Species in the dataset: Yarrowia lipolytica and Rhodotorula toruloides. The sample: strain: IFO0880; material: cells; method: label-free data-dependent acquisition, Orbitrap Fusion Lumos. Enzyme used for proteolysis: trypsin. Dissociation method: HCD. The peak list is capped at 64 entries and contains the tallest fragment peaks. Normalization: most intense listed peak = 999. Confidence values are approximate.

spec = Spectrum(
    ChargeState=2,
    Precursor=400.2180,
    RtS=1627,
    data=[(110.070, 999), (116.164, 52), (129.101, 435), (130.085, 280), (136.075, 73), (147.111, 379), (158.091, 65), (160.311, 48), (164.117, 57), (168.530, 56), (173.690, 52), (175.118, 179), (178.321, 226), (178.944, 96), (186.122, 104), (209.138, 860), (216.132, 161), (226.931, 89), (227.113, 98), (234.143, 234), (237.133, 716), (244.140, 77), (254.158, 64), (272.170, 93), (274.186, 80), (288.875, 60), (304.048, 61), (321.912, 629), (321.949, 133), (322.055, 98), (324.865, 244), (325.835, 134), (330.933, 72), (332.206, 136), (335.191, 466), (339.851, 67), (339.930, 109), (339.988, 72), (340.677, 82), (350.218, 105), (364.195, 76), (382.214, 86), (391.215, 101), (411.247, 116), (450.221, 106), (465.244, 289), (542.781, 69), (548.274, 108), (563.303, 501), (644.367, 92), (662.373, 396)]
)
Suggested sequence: HVIDTSK (prob. 0.99)
Modified residues: none | Calculated mass: 798.4236 Da | Explained intensity: 64% | Bonds covered: 6 of 6 | Specificity: one end was not made by the enzyme | Residues whose order the peaks leave open: none
Matched peaks: [(110.070, "immonium H"), (129.101, "y1-H2O"), (130.085, "y1-NH3"), (147.111, "y1"), (209.138, "a2"), (216.132, "y2-H2O"), (234.143, "y2"), (237.133, "b2"), (332.206, "b3-H2O"), (335.191, "y3"), (350.218, "b3"), (391.215, "precursor-H2O^2+"), (450.221, "y4"), (465.244, "b4"), (548.274, "b5-H2O"), (563.303, "y5"), (644.367, "y6-H2O"), (662.373, "y6")]